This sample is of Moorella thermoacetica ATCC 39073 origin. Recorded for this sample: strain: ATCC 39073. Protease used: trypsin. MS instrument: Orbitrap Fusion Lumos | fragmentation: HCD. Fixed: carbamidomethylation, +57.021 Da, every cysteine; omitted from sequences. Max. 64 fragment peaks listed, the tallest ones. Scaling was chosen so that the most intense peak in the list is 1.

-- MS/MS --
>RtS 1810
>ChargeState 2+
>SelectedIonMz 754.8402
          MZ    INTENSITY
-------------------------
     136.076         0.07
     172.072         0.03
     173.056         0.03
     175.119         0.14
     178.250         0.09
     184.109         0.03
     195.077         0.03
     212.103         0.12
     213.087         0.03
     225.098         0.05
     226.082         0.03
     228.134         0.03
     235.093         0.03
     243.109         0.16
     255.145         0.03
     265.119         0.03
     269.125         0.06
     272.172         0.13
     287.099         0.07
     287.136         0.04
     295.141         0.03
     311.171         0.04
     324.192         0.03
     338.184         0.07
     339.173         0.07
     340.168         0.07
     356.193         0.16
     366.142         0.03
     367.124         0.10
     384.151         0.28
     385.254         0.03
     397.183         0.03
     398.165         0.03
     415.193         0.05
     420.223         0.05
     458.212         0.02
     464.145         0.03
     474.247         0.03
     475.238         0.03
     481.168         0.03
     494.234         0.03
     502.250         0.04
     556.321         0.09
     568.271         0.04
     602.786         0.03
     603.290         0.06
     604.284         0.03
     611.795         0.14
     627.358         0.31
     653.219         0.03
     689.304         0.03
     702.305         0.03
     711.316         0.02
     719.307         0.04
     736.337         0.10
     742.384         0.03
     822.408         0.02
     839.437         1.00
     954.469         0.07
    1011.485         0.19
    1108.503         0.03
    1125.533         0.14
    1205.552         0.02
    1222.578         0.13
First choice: DGNPNGDPDAGNLPR [high]
Theoretical neutral mass: 1507.6651 Da; Precursor mass error: +0.5 ppm; Intensity explained: 75%; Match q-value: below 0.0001; Measured neutral mass: 1507.666 Da
Ion assignments: 839.44 [y8]; 627.36 [y6]; 384.15 [b4]; 1011.49 [y10]; 243.11 [AGN internal]; 356.19 [AGNL internal]; 175.12 [y1]; 611.80 [y12²⁺]; 1125.53 [y11]; 272.17 [y2]; 1222.58 [y12]; 212.10 [NP internal]; 367.12 [b4-NH3]; 556.32 [y5]; 954.47 [y9]; 287.10 [b3]; 269.13 [GNP internal]; 420.22 [y8²⁺]; 568.27 [PDAGNL internal]; 173.06 [b2]; 228.13 [NL internal]; 742.38 [y7]; 385.25 [y3]; 172.07 [GN internal]; 481.17 [b5-NH3]; 602.79 [y12-H2O²⁺]; 184.11 [NP-CO internal]; 255.15 [y2-NH3]; 213.09 [DP internal]; 1108.50 [y11-NH3]; 366.14 [b4-H2O]; 653.22 [b7-NH3]; 822.41 [y8-NH3]; 1205.55 [y12-NH3]